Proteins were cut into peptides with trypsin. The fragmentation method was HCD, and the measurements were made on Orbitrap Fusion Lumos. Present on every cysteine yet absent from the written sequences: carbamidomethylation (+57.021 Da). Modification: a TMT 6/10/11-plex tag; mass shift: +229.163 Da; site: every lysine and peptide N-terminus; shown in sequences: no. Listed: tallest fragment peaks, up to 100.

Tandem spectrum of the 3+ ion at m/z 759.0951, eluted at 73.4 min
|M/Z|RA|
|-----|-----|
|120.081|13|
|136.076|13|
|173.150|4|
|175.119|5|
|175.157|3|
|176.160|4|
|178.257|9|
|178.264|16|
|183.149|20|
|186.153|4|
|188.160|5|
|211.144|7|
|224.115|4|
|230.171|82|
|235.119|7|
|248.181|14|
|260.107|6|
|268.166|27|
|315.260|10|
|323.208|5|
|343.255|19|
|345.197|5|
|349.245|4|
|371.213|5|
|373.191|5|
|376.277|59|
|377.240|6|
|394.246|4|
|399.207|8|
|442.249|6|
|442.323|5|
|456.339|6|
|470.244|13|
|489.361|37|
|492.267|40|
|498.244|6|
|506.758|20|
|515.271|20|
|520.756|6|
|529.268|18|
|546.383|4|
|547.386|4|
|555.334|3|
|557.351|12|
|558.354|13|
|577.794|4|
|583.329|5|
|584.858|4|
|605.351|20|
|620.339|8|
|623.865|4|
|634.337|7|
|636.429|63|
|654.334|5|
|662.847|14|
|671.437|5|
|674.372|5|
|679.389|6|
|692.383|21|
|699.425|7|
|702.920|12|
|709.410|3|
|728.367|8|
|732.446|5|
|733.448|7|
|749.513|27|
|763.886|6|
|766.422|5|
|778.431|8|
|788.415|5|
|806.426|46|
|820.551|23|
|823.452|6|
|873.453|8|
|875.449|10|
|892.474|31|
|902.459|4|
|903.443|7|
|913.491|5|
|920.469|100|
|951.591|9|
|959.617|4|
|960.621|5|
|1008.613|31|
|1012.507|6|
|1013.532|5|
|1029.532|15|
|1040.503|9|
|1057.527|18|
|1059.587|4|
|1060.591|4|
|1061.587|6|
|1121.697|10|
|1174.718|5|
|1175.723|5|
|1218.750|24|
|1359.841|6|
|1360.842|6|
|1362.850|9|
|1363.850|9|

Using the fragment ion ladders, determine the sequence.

The precursor at m/z 759.0951, charge 3+, has a neutral mass of 2274.263 Da.

y series | from C-terminus | start H2O + H+ (19.018):
y1 376.277: +357.259 = K(+229.16)
y2 489.361: +113.084 = L/I
y3 636.429: +147.068 = F
y4 749.513: +113.084 = L/I
y5 820.551: +71.038 = A
y6 951.591: +131.040 = M
y7 1008.613: +57.022 = G
y8 1121.697: +113.084 = L/I
y9 1218.750: +97.053 = P
Delta (MH+ - last y): 1056.52 = residues not identified by this step

Starting from a proton (1.007), the b series reads from the N-terminus:
b1 377.240: +376.233 = F with the terminal +229.16
b2 492.267: +115.027 = D
b3 605.351: +113.084 = L/I
b4 692.383: +87.032 = S
b5 806.426: +114.043 = N
b6 920.469: +114.043 = N
b7 1057.527: +137.058 = H

The match is the peptide FDLSNNHPLGMAIFLK. Its calculated mass is 2274.260 Da. The steps do not tell L from I, so the letters chosen there are not shown by the ladders.

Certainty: very high
Annotation: y1+ +K (376.277), y2+ +L (489.361), y3+ +F (636.429), y4+ +I (749.513), y5+ +A (820.551), y6+ +M (951.591), y7+ +G (1008.613), y8+ +L (1121.697), y9+ +P (1218.750), b1+ +F (377.240), b2+ +D (492.267), b3+ +L (605.351), b4+ +S (692.383), b5+ +N (806.426), b6+ +N (920.469), b7+ +H (1057.527), b7++ (529.268), b8++ +P (577.794), b9++ +L (634.337), b10++ +G (662.847), b11++ +M (728.367), b12++ +A (763.886), b4-H2O+ (674.372), b5-H2O+ (788.415), b6-H2O+ (902.459), b6-NH3+ (903.443), b7-NH3+ (1040.503), b7-NH3++ (520.756), b10-NH3++ (654.334), a1+ (349.245), a5+ (778.431), a6+ (892.474), a7+ (1029.532), internal PL-CO (183.149), internal PL (211.144), internal HP (235.119), internal GMA (260.107), internal PLG (268.166), internal LGMA (373.191), internal PLGM (399.207), internal PLGMA (470.244), internal PLGMAI (583.329), imm F (120.081), intact tag (230.171)